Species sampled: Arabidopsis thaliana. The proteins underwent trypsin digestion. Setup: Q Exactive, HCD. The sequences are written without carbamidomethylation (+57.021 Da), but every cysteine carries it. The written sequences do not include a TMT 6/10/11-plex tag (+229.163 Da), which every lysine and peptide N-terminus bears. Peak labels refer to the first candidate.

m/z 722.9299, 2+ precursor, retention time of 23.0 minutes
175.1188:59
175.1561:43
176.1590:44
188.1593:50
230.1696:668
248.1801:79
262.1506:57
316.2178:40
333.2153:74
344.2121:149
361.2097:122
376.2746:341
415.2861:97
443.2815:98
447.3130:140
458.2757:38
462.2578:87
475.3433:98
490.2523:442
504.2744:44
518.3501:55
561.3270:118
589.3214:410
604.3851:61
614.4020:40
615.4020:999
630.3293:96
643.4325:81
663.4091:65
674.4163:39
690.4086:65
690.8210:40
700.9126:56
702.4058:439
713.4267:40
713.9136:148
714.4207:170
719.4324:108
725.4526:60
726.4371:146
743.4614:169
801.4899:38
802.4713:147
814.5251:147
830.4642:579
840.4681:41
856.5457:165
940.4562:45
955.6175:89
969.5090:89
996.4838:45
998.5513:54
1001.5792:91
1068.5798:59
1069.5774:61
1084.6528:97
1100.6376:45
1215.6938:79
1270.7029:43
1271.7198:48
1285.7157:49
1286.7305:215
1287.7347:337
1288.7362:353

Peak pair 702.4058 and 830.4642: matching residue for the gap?
Between the peaks lies a gap of 128.0584, matching glutamine (Q), for which the residue mass is 128.0586.

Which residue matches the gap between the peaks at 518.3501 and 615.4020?
The peaks are 97.0519 apart, matching proline (P) with residue mass 97.0528.

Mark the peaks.
376.2746 -> y1+ +K, 447.3130 -> y2+ +A, 518.3501 -> y3+ +A, 615.4020 -> y4+ +P, 743.4614 -> y5+ +Q, 856.5457 -> y6+ +L, 955.6175 -> y7+ +V, 1084.6528 -> y8+ +E, 361.2097 -> b1+ +M, 490.2523 -> b2+ +E, 589.3214 -> b3+ +V, 702.4058 -> b4+ +L, 830.4642 -> b5+ +Q, 998.5513 -> b7+ +PA, 726.4371 -> y5-NH3+, 333.2153 -> a1+, 462.2578 -> a2+, 561.3270 -> a3+, 802.4713 -> a5+, 714.4207 -> parent-NH3++, 230.1696 -> intact tag

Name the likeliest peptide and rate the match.
  MEVLQPAAK (99%)

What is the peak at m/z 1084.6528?
Identity of m/z 1084.6528: y8+ - the last 8 residues (EVLQPAAK), charge 1+.